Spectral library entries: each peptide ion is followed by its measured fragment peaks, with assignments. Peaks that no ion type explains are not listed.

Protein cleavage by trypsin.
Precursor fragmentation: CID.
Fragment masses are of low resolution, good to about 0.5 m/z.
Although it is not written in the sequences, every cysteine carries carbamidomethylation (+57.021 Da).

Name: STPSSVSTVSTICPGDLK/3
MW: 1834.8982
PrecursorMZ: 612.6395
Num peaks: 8
460.08 100 b(5)
529.16 5 y(5)
559.25 3 b(6)
565.24 9 b(12)-H2O(2+)
574.57 9 b(12)(2+)
688.98 9 y(13)(2+)
802.36 4 y(7)
824.53 16 y(16)(2+)
P(correct): 0.99